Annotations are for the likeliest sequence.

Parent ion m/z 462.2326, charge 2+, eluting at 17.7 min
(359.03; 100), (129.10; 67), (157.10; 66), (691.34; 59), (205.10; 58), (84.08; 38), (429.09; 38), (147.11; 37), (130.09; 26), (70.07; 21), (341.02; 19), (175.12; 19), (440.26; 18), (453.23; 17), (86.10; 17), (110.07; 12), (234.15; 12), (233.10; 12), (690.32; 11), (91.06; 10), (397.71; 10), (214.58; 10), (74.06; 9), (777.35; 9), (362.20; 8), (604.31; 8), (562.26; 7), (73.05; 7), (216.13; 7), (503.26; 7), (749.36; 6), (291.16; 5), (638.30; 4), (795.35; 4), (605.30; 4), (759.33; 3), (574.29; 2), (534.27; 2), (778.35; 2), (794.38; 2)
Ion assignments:
- 147.11: y1 +K
- 234.15: y2 +S
- 291.16: y3 +G
- 362.20: y4 +A
- 638.30: y6 +FE
- 397.71: y7^2 +R
- 562.26: b4
- 690.32: b6 +AG
- 777.35: b7 +S
- 129.10: y1-H2O
- 130.09: y1-NH3
- 216.13: y2-H2O
- 759.33: b7-H2O
- 534.27: a4
- 749.36: a7
- 453.23: p-H2O^2
- 84.08: imm(K-NH3)
Call: ERFEAGSK (almost certain, 99%)
Elemental formula: C39H62N12O14; Calculated monoisotopic mass: 922.4508 Da; Precursor mass error: -0.2 ppm; Source protein: Death-inducer obliterator 1 (Dido1, Q8C9B9); Position in protein: 2101-2108; Taxon: Mus musculus; Measured neutral mass: 922.451 Da; Order not fixed by the main ion series: F3-E4

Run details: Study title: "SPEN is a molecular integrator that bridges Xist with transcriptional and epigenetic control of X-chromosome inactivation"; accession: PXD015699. Origin (species): Mus musculus. Experimental condition: material: nuclear extract; extract: GFP-trap immunoprecipitate. Cleavage enzyme: trypsin. Instrument: Q Exactive HF-X (fragmentation by HCD).